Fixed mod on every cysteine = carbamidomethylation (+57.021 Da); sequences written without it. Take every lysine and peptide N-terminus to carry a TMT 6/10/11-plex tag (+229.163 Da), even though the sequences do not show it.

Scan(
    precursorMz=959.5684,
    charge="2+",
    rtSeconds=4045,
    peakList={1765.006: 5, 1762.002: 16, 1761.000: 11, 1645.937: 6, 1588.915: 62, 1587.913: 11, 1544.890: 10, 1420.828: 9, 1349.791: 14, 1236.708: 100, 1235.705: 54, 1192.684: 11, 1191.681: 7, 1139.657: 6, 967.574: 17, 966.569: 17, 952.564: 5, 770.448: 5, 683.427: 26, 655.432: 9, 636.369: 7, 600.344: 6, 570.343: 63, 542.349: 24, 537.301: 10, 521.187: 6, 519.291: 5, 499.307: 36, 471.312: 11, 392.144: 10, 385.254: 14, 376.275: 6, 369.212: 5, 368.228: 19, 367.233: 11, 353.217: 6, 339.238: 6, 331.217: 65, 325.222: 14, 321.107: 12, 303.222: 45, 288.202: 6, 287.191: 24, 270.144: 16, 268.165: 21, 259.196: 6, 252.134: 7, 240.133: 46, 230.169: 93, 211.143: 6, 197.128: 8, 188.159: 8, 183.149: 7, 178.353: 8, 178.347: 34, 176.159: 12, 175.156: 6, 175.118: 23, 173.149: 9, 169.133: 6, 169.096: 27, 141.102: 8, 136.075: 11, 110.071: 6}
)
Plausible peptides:
1) TPAAIPATPVAVSQPIR (secure, 99%)
Elemental formula: C84[13C]4H149N22[15N]O24; Calculated monoisotopic mass: 1917.1250 Da; Precursor mass error: -1.5 ppm; Bond coverage: 10 of 16; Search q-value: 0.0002; Species: Homo sapiens; Neutral mass: 1917.122 Da; Residues whose order the peaks leave open: P2-A3, P6-T8, P9-V10, A11-V12, S13-Q14
Fragment annotation:
m/z 175.118: y1
m/z 288.202: y2
m/z 385.254: y3
m/z 600.344: y5
m/z 770.448: y7
m/z 966.569: y9
m/z 1235.705: y12
m/z 1587.913: y16
m/z 331.217: b1
m/z 499.307: b3
m/z 570.343: b4
m/z 683.427: b5
m/z 952.564: b8
m/z 368.228: y3-17
m/z 303.222: a1
m/z 471.312: a3
m/z 542.349: a4
m/z 655.432: a5
m/z 240.133: int(PAA)
m/z 252.134: int(PAT-18)
m/z 268.165: int(PVA)
m/z 270.144: int(PAT)
m/z 353.217: int(PAAI)
m/z 367.233: int(PVAV)
m/z 369.212: int(ATPV)
m/z 537.301: int(PATPVA)
m/z 230.169: intact tag
m/z 967.574: y9 iso1

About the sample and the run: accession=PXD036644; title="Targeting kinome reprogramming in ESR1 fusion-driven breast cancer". Species listed for the study: Homo sapiens and Mus musculus. Cryo-pulverized tumors lysed in 8M urea, LysC/trypsin digested, TMT11 labelled, high-pH RP fractionated (96 to 25 fractions); Fe-NTA phosphopeptide enrichment; Easy-nLC 1200 with Orbitrap Fusion Lumos, HCD. Sample details: material: patient-derived xenograft tumor; clinical group: ER-positive breast cancer; fraction: 05. Proteins were digested with trypsin. Dissociation method: HCD.